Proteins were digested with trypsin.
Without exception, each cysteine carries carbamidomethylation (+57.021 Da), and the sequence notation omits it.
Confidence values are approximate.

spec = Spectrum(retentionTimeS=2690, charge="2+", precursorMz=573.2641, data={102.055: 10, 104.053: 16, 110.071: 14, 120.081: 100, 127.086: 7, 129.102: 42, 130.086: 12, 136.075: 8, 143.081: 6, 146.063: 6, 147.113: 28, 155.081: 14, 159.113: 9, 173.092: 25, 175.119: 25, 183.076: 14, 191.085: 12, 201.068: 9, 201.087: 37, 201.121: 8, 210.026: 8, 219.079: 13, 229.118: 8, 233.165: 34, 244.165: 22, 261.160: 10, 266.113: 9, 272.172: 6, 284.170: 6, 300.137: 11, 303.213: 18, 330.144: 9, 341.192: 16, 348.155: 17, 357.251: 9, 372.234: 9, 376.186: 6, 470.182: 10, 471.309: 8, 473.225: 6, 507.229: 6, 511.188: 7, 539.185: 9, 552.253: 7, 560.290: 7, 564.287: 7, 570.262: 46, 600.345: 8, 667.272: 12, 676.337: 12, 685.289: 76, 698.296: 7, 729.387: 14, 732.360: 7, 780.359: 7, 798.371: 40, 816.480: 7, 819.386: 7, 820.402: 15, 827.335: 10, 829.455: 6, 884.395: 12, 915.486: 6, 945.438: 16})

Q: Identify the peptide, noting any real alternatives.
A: EAFLN[Deamidated]GGDGHK
Reliability: 0.99

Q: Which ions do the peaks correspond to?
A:
m/z 147.113: y1
m/z 284.170: y2
m/z 341.192: y3
m/z 570.262: y6
m/z 685.289: y7
m/z 798.371: y8
m/z 945.438: y9
m/z 473.225: y9²⁺
m/z 201.087: b2
m/z 348.155: b3
m/z 129.102: y1-H2O
m/z 130.086: y1-NH3
m/z 552.253: y6-H2O
m/z 667.272: y7-H2O
m/z 780.359: y8-H2O
m/z 183.076: b2-H2O
m/z 330.144: b3-H2O
m/z 102.055: a1
m/z 173.092: a2
m/z 201.121: int LN[Deamidated]-CO
m/z 229.118: int LN[Deamidated]
m/z 233.165: int FL-CO
m/z 261.160: int FL
m/z 376.186: int FLN[Deamidated]
m/z 110.071: imm(H)
m/z 120.081: imm(F)

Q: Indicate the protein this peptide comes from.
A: Cell adhesion molecule 4 (Cadm4, Q8R464), residues 371 to 381.